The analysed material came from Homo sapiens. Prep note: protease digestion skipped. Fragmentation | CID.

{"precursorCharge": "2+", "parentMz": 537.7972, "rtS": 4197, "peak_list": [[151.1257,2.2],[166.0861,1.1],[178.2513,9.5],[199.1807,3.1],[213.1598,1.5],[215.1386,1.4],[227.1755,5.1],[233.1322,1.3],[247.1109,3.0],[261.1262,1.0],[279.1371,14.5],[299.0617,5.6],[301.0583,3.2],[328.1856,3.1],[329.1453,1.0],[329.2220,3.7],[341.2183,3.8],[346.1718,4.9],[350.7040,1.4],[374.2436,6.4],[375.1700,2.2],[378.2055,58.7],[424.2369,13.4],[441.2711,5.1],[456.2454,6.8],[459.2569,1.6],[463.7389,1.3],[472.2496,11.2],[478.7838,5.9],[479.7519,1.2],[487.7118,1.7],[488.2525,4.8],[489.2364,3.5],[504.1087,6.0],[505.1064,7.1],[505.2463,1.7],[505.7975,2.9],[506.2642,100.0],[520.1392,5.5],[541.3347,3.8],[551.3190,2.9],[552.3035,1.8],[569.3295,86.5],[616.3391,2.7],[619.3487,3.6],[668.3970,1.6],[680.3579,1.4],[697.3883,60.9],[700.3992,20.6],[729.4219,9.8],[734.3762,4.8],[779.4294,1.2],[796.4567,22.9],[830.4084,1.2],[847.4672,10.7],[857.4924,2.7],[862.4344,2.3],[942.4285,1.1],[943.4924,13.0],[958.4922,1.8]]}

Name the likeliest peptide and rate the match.
  VLQDIQVM(ox)L	99%

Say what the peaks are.
ion	m/z
y2+	279.1371
y3+	378.2055
y4+	506.2642
y5+	619.3487
y6+	734.3762
y7+	862.4344
b2+	213.1598
b3+	341.2183
b4+	456.2454
b5+	569.3295
b6+	697.3883
b7+	796.4567
b8+	943.4924
y2-CH4SO+	215.1386
y2-H2O+	261.1262
y4-H2O+	488.2525
y4-NH3+	489.2364
y8-NH3+	958.4922
b5-H2O+	551.3190
b5-NH3+	552.3035
b6-NH3+	680.3579
b7-NH3+	779.4294
a5+	541.3347
p-CH4SO++	505.7975
internal VM(ox)	247.1109
internal QVM(ox)	375.1700

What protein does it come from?
DNA replication licensing factor MCM5 (MCM5, P33992), residues 120 to 128.